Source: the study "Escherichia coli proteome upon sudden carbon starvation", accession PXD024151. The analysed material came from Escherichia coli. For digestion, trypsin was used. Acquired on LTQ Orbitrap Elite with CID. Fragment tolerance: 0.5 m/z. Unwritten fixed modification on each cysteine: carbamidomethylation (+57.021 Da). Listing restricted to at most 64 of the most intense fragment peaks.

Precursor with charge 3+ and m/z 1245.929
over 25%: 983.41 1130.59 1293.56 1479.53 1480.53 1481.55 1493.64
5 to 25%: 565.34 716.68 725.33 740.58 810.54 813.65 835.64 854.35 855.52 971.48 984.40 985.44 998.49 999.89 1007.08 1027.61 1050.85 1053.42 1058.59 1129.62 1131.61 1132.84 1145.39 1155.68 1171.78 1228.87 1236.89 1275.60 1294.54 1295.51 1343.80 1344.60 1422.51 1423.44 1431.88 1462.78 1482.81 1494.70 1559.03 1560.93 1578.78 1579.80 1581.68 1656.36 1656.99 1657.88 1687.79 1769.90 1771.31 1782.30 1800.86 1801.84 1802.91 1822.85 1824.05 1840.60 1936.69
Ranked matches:
* VVM[Oxidation]EKPLGTSLATSQEINDQVGEYFEECQVYR	99%
Modifications: oxidation on M3 | Molecular formula: C161H251N41O57S2 | Bond coverage: 14 of 31 | Protein: Glucose-6-phosphate 1-dehydrogenase (zwf, Q8XCJ6) | Organism: Escherichia coli | Measured neutral mass: 3734.765 Da | Residues whose order the peaks leave open: V1-T9, L11-T13, S14-E16, N18-Q20, Q29-R32
Peak assignments: 565.34 -> y4, 725.33 -> y5, 740.58 -> y11^2, 835.64 -> b16-18^2, 854.35 -> y6, 855.52 -> y6 13C, 971.48 -> b9, 983.41 -> y7, 984.40 -> y7 13C, 1058.59 -> b10, 1130.59 -> y8, 1131.61 -> y8 13C, 1275.60 -> y9-18, 1293.56 -> y9, 1294.54 -> y9 13C, 1343.80 -> b13, 1422.51 -> y10, 1423.44 -> y10 13C, 1479.53 -> y11, 1480.53 -> y11 13C, 1578.78 -> y12, 1579.80 -> y12 13C, 1687.79 -> b16, 1800.86 -> b17, 1801.84 -> b17 13C